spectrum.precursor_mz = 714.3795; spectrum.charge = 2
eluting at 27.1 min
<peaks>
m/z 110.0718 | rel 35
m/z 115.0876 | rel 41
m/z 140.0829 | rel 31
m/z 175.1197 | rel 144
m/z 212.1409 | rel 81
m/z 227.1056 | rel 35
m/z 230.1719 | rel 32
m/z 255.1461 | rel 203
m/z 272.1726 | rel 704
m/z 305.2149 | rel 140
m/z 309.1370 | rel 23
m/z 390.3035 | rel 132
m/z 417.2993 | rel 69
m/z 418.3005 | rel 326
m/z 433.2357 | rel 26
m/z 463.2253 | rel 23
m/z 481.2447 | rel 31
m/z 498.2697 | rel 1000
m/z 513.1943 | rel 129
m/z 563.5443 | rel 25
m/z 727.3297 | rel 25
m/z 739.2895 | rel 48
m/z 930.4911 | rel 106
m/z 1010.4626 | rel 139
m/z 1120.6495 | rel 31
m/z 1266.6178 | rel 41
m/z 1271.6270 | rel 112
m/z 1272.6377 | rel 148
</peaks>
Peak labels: {"175.1197": "y1", "227.1056": "int(PE)", "255.1461": "y2-NH3", "272.1726": "y2", "305.2149": "whole tag", "390.3035": "a1", "418.3005": "b1", "481.2447": "y4-NH3", "498.2697": "y4", "513.1943": "int(PGEND)", "930.4911": "b6", "1010.4626": "y9"}
Candidate: [+304.2071]-LPGENDPEPR
Confidence: confident, 99%
Modifications: a TMTpro tag on the N-terminus; Chemical formula: C55[13C]7H99N15[15N]2O21; Bond coverage: 4 of 9; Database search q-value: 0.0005; Protein: Receptor-type tyrosine-protein phosphatase N2 (Ptprn2, P80560); Stretches of unproven order: P2-D6, P7-E8

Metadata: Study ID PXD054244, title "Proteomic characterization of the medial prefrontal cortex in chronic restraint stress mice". Source species: Mus musculus. Sample details: material: medial prefrontal cortex. Digestion of the proteins employed trypsin. Spectrometer: Orbitrap Fusion Lumos.